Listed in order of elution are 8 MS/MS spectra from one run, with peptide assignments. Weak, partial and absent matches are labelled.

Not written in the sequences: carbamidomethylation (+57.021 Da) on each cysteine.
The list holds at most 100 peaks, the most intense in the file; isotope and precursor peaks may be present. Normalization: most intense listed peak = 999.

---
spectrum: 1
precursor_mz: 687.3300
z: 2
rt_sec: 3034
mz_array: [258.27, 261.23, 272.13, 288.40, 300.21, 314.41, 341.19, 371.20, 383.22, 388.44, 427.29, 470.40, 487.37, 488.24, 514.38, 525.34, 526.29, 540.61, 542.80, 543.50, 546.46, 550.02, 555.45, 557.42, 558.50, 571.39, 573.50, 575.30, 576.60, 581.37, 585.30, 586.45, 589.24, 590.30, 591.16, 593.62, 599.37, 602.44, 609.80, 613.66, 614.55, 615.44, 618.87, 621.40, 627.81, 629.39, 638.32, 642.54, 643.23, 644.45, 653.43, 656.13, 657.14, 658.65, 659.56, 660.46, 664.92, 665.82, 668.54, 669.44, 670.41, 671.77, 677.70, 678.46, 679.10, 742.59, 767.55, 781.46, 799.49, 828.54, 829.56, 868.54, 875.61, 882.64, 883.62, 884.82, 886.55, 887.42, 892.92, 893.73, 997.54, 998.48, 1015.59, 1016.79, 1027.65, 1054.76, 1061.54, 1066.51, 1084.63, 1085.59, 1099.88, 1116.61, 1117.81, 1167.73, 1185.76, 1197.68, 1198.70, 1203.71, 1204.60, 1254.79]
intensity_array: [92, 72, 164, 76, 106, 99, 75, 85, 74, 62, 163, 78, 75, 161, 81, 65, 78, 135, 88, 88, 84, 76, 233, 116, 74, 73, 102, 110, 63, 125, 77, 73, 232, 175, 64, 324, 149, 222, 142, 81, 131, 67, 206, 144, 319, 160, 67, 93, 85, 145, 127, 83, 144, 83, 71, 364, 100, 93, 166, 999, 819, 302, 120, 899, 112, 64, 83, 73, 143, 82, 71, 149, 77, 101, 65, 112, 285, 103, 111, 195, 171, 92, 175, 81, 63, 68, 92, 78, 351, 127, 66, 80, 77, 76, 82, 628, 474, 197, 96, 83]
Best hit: AVSTESGLHDSLGT (0.99)
Explained intensity: 38%; Bonds covered: 12 of 13; Species: Myxococcus xanthus
Peak identities: 678.46 is precursor-H2O²⁺ | 1197.68 is b12 | 1198.70 is b12 isotope | 1084.63 is b11 | 627.81 is b13²⁺ | 886.55 is y9 | 602.44 is y12²⁺ | 1203.71 is y12 | 1015.59 is y10 | 997.54 is b10 | 488.24 is b5 | 629.39 is y6 | 868.54 is y9-H2O | 799.49 is y8 | 1085.59 is b11 isotope | 557.42 is b6-H2O | 575.30 is b6 | 887.42 is y9 isotope | 882.64 is b9 | 1204.60 is y12 isotope | 258.27 is b3 | 998.48 is b10 isotope | 1254.79 is b13 | 1116.61 is y11 | 1066.51 is b11-H2O | 470.40 is b5-H2O | 341.19 is b4-H2O | 781.46 is y8-H2O | 883.62 is b9 isotope | 742.59 is y7

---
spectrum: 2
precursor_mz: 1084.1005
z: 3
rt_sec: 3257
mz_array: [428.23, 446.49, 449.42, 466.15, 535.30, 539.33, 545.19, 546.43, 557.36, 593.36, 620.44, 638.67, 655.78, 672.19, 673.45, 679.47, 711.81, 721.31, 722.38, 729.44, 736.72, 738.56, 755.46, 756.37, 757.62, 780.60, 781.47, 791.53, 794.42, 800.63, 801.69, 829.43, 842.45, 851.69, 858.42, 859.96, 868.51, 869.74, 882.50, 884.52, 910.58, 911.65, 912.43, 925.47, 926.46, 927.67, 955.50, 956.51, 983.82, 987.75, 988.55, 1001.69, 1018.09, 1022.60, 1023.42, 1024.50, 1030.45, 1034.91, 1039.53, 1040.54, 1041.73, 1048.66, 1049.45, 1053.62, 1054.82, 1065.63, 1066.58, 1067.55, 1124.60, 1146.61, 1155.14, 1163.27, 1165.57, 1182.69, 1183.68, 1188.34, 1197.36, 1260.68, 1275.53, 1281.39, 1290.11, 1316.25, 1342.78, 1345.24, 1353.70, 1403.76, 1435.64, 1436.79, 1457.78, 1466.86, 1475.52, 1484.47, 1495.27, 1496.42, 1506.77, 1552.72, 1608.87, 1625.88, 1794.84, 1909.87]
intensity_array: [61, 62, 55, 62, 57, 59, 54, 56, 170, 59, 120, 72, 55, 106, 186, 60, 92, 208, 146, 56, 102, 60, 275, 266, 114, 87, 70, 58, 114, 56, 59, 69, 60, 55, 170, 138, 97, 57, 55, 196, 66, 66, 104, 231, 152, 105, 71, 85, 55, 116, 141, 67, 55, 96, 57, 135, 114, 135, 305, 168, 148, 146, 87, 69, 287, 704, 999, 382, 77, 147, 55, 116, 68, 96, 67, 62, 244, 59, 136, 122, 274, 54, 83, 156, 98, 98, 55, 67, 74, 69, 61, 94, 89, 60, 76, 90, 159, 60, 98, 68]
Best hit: GEVCVQGQCQECATDAN(deam)CQEGFTCQANK (0.85); GEVCVQGQCQECATDANCQ(deam)EGFTCQANK (0.05)
The fragments leave the site open.
Explained intensity: 25%; Bonds covered: 15 of 27; Species: Myxococcus xanthus
Peak identities for the leading candidate: 1197.36 is y20²⁺ | 925.47 is y8 | 721.31 is y6 | 673.45 is b6 | 858.42 is b8 | 926.46 is y8 isotope | 1146.61 is b10 | 988.55 is y17²⁺ | 1275.53 is b11 | 1034.91 is b18²⁺ | 620.44 is y5 | 672.19 is y11²⁺ | 1353.70 is y23²⁺ | 868.51 is y7 | 1182.69 is y10 | 1552.72 is b27²⁺ | 1342.78 is y11 | 1506.77 is b13 | 1457.78 is y12 | 1165.57 is y10-NH3 | 1183.68 is y10 isotope | 428.23 is b4-H2O | 729.44 is y12²⁺ | 1435.64 is b12 | 545.19 is b5 | 1316.25 is b23²⁺

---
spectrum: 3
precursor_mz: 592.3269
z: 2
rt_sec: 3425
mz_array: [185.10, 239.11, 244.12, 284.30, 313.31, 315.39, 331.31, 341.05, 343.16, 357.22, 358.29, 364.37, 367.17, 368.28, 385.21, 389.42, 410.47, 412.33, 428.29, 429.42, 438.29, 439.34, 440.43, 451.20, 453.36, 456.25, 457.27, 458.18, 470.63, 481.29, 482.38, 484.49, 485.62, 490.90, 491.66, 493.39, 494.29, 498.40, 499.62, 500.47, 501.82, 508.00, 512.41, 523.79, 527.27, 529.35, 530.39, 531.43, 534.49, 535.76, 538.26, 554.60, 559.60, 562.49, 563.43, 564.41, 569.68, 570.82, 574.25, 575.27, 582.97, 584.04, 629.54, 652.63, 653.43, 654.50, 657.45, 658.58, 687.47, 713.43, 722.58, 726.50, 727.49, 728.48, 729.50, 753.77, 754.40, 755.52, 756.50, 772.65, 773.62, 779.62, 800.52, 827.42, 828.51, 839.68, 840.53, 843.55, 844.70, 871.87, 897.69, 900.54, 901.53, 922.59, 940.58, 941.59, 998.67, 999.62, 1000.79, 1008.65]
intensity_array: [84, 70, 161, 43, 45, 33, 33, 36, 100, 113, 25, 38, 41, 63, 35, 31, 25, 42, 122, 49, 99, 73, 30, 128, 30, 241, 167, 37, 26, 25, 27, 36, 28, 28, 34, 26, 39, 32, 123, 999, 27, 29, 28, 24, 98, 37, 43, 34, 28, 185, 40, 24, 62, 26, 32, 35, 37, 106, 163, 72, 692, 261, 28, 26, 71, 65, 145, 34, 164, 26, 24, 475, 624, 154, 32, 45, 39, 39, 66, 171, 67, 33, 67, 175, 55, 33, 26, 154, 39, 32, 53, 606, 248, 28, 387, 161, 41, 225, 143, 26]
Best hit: LAVGADYHLPK (0.50); IAVGADYHLPK (0.50)
I/L variants: identical fragment masses.
Peak identities for the leading candidate: 500.47 is y9²⁺ | 582.97 is precursor-H2O²⁺ | 900.54 is y8 | 940.58 is b9 | 901.53 is y8 isotope | 999.62 is y9 | 535.76 is y10²⁺ | 827.42 is b8 | 244.12 is y2 | 941.59 is b9 isotope | 843.55 is y7 | 657.45 is y5 | 1000.79 is y9 isotope | 357.22 is y3 | 527.27 is b6 | 185.10 is b2 | 828.51 is b8 isotope | 313.31 is a4 | 284.30 is b3 | 412.33 is b5 | 844.70 is y7 isotope | 494.29 is y4 | 658.58 is y5 isotope | 922.59 is b9-H2O | 358.29 is y3 isotope

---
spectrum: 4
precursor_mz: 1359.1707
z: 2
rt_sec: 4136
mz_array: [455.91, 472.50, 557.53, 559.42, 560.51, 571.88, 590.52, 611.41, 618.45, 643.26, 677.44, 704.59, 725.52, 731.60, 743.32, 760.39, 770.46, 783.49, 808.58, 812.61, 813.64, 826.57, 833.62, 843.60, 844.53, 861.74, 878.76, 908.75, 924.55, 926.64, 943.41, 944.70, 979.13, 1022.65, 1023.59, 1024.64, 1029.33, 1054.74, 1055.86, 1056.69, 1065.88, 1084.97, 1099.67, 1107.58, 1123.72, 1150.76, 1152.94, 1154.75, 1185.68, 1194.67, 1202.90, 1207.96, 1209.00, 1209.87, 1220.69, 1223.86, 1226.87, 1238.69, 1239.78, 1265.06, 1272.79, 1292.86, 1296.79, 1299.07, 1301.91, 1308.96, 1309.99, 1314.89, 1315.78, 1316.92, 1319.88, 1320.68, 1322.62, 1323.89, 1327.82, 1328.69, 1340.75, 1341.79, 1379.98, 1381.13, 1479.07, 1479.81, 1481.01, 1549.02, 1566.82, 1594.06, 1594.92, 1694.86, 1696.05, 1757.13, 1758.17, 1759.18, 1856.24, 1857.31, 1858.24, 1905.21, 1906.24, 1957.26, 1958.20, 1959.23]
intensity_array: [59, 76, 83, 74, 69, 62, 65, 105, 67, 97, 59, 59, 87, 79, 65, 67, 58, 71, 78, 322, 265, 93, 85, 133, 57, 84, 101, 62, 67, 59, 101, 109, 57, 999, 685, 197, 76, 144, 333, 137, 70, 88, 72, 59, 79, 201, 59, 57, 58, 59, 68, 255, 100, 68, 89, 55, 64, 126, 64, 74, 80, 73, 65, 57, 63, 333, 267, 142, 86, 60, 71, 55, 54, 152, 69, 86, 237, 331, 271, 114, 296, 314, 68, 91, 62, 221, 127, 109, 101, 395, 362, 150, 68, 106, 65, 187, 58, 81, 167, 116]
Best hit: NGTESGDVTVYDVATGKPLPNETVPR with an M+1 precursor (0.60); NGTESGDVTVYDVATGKPLPN(deam)ETVPR (0.25)
Deamidation and a 13C precursor both add about 1 Da.
Species: Myxococcus xanthus
Peak identities for the leading candidate: 1022.65 is y9 | 1023.59 is y9 isotope | 1757.13 is y16 | 1758.17 is y16 isotope | 1308.96 is y12 | 812.61 is y7 | 1479.07 is y14 | 1379.98 is y13 | 1309.99 is y12 isotope | 1207.96 is y11 | 1594.06 is y15 | 1150.76 is y10 | 1905.21 is b19 | 843.60 is b9-H2O | 1594.92 is y15 isotope | 1238.69 is b12 | 1381.13 is y13 isotope | 1694.86 is b17 | 1696.05 is b17 isotope | 1209.00 is y11 isotope | 1220.69 is b12-H2O | 833.62 is a9 | 861.74 is b9 | 1957.26 is y18 | 1123.72 is b11 | 472.50 is y4 | 1292.86 is y25-H2O²⁺ | 1319.88 is b13-H2O | 1856.24 is y17 | 760.39 is b8 | 1239.78 is b12 isotope | 1301.91 is y25²⁺ | 1566.82 is b16 | 908.75 is y8-NH3 | 1906.24 is b19 isotope | 979.13 is y18²⁺

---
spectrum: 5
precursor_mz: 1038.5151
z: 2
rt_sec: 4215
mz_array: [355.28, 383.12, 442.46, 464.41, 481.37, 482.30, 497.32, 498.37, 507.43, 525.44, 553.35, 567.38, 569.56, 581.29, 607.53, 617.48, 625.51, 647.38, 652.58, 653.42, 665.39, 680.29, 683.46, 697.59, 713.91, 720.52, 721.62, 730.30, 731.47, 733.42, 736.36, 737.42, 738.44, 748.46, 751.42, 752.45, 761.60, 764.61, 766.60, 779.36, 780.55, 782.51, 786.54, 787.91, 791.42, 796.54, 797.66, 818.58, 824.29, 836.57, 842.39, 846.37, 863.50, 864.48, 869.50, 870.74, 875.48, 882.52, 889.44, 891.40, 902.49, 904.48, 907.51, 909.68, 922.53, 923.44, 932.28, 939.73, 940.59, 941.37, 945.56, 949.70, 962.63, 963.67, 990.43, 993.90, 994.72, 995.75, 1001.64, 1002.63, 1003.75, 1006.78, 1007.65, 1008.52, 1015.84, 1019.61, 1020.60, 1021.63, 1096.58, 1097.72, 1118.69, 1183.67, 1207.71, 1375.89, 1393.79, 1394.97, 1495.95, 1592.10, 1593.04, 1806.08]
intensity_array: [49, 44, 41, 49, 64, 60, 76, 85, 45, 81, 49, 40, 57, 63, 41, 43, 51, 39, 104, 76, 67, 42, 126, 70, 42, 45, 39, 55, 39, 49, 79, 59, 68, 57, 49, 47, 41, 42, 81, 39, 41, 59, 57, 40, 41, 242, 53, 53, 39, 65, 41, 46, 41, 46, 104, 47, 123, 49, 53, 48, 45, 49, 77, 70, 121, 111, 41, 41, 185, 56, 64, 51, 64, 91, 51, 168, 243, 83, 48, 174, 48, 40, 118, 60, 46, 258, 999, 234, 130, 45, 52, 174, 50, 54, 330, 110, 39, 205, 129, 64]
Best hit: YYGTPTPLSGVASVNAPEPR (0.99)
Explained intensity: 43%; Bonds covered: 9 of 19; Species: Myxococcus xanthus
Peak identities: 1020.60 is b10-NH3 | 1393.79 is y14 | 1019.61 is b10-H2O | 796.54 is y16²⁺ | 1592.10 is y16 | 940.59 is y9 | 1183.67 is y12 | 1096.58 is y11 | 1593.04 is y16 isotope | 683.46 is y6 or b6 | 875.48 is b8-H2O | 922.53 is y9-H2O | 1394.97 is y14 isotope | 869.50 is y8 | 498.37 is y4 | 481.37 is y4-NH3 | 962.63 is b9-H2O | 782.51 is y7 | 1118.69 is b11-H2O | 1207.71 is b12 | 1097.72 is y11 isotope | 780.55 is b7

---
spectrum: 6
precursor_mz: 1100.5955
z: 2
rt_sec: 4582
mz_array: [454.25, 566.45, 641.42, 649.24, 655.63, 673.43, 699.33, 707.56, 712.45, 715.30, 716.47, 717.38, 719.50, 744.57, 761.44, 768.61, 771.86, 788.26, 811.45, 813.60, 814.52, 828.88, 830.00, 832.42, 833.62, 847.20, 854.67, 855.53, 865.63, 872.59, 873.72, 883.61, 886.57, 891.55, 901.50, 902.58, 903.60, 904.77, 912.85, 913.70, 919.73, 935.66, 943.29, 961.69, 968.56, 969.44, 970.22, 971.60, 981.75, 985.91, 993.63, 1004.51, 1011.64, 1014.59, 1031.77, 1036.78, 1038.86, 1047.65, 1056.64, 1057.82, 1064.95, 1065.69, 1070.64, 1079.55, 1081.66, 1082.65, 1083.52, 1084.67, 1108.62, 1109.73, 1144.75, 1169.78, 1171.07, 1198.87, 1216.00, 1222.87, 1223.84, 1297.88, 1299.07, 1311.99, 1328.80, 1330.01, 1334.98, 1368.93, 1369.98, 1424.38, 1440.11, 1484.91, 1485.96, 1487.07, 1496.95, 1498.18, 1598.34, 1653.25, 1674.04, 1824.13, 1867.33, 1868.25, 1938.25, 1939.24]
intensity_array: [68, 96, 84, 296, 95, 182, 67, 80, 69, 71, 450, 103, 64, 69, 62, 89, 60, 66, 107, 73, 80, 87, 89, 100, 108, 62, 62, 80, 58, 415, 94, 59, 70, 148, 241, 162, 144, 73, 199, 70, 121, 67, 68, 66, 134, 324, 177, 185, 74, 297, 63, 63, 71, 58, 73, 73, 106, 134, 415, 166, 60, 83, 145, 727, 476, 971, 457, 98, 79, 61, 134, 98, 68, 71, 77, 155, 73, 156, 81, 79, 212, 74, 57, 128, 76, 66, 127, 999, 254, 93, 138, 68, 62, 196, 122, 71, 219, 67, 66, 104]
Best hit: YVNPETGAAQLALR(cit)PATLASR (0.80); YVNPETGAAQLALRPATLASR(cit) (0.10)
The fragments leave the site open.
Peak identities for the leading candidate: 1056.64 is y10 | 872.59 is y8 | 969.44 is y19²⁺ | 985.91 is y9 | 1328.80 is b13 | 912.85 is y18²⁺ | 1057.82 is y10 isotope | 1297.88 is y12 | 1496.95 is y15 | 1144.75 is b11 | 968.56 is y9-NH3 | 1368.93 is y13 | 1440.11 is y14 | 1939.24 is b19 | 832.42 is b8 | 1169.78 is y11 | 873.72 is y8 isotope | 1299.07 is y12 isotope | 814.52 is b8-H2O | 1369.98 is y13 isotope | 1031.77 is b10 | 1198.87 is b12-NH3 | 1824.13 is y18 | 886.57 is b9-NH3 | 744.57 is b7-NH3 | 1938.25 is y19 | 761.44 is b7 | 854.67 is y8-H2O | 1014.59 is b10-NH3

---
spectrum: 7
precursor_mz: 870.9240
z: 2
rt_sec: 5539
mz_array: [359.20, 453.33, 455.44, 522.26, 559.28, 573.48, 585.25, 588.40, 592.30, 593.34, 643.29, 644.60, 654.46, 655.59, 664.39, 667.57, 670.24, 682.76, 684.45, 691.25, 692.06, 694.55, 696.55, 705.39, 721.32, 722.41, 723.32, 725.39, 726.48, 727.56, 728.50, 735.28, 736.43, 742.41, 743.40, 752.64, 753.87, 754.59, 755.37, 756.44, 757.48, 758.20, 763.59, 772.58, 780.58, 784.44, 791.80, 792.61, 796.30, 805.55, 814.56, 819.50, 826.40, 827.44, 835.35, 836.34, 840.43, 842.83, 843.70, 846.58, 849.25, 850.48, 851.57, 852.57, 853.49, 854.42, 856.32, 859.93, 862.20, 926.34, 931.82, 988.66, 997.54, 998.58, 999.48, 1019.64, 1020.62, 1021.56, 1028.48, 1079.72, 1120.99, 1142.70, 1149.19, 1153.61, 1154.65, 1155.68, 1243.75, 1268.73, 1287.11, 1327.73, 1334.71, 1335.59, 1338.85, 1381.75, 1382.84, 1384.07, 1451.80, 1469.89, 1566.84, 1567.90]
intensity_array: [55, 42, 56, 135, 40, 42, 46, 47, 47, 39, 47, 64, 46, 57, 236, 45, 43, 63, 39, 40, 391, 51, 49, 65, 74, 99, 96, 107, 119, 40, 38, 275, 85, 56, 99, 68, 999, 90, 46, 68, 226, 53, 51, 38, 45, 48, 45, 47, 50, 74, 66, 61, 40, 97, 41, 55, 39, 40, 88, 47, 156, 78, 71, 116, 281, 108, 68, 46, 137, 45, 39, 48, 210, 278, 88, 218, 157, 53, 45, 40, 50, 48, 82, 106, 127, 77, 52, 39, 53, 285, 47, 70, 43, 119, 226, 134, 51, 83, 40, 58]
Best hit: ASISPMGVFQ(deam)TVDTMR (0.95)
Explained intensity: 32%; Bonds covered: 8 of 15; Species: Myxococcus xanthus
Peak identities: 692.06 is y12²⁺ | 998.58 is y8 | 735.28 is y13²⁺ | 1382.84 is y12 | 1019.64 is b10 | 1020.62 is b10 isotope | 862.20 is precursor-H2O²⁺ | 522.26 is y4 | 1154.65 is y10 | 726.48 is y13-H2O²⁺ or b8-NH3 | 725.39 is b8-H2O | 722.41 is y6 | 743.40 is b8 | 999.48 is y8 isotope | 1469.89 is y13 | 1155.68 is y10 isotope | 705.39 is y6-NH3 | 359.20 is b4 | 1451.80 is y13-H2O | 1334.71 is b13 | 559.28 is a6 | 1079.72 is y9-H2O | 1566.84 is b15 | 1268.73 is y11-NH3

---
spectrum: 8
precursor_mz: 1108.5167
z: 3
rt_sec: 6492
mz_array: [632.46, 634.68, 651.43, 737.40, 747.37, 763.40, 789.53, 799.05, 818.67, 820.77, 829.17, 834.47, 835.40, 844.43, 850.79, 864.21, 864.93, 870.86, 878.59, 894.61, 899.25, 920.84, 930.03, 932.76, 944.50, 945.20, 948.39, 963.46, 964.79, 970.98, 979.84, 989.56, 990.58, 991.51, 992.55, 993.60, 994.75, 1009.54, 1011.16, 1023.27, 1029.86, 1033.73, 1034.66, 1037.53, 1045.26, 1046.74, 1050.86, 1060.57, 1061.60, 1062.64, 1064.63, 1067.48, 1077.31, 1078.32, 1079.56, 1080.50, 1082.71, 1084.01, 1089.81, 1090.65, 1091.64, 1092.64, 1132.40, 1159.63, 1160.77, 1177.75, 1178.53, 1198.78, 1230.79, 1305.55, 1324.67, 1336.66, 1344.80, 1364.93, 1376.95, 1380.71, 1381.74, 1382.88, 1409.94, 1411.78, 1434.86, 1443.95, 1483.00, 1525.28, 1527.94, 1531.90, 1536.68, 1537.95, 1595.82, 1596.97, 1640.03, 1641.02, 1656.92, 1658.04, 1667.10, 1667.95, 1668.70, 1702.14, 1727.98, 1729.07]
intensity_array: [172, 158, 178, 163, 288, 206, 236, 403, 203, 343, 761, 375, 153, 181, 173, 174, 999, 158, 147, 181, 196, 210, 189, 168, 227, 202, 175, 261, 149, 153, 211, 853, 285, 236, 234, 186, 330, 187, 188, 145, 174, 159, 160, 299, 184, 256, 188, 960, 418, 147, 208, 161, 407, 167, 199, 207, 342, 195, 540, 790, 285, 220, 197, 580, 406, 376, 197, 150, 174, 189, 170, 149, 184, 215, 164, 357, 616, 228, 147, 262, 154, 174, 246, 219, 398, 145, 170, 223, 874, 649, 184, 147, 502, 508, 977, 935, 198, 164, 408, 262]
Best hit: DVPAQ(deam)EWDHVSFAIAPNTNAVAGNADAADVTR (0.70); DVPAQEWDHVSFAIAPNTNAVAGNADAADVTR with an M+1 precursor (0.10)
Deamidation and a 13C precursor both add about 1 Da.
Peak identities for the leading candidate: 1060.57 is y11 | 989.56 is y10 | 829.17 is y17²⁺ | 1159.63 is y12 | 1658.04 is y17 isotope | 1656.92 is y17 | 1061.60 is y11 isotope | 1727.98 is y18 | 1160.77 is y12 isotope | 799.05 is b14²⁺ | 834.47 is b15²⁺ | 747.37 is y7 | 1729.07 is y18 isotope | 1079.56 is b9 | 1344.80 is y14 | 1230.79 is y13 | 632.46 is y6

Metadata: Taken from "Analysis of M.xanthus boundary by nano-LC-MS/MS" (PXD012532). In terms of species, the sample is from Myxococcus xanthus DK 1622. The sample: strain: DK1622; material: colony cells from interaction zone; medium: CTT agar (1.5%); pairing: wild type with wild type (non-boundary); genotype: wild type. For digestion, trypsin was used. Instrument: LTQ Orbitrap Velos, CID. Low-resolution MS/MS; allow 0.5 m/z on fragment masses.